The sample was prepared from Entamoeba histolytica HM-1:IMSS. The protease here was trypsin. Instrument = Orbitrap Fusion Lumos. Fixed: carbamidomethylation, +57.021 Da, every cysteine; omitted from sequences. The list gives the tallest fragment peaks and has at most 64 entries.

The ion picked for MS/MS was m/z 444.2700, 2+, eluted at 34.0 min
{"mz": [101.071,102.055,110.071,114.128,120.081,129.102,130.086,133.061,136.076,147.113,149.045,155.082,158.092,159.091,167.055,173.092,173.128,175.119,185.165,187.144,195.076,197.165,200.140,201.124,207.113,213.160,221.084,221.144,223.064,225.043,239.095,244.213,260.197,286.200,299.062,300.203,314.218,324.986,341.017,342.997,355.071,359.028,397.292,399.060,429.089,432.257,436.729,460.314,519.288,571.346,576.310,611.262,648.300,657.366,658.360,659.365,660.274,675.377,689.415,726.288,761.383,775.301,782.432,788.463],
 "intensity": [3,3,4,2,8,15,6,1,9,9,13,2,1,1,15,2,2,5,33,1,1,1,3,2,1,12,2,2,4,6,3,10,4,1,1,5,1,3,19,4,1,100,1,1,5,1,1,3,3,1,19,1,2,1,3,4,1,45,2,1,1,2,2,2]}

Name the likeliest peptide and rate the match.
VIVGSTVGR, probability 99%

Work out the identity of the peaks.
y1-NH3 (158.09), y1 (175.12), a2 (185.17), b2 (213.16), y4 (432.26), y5 (519.29), y6 (576.31), y7-H2O (657.37), y7 (675.38), y8 (788.46)

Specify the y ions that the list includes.
y1, y4, y5, y6, y7 and y8.

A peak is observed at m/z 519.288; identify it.
The signal at m/z 519.288 is annotated y5: the last 5 residues (STVGR), charge 1+.

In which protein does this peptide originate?
RING-type domain-containing protein (EHI_159840, B1N2V3), residues 61 to 69.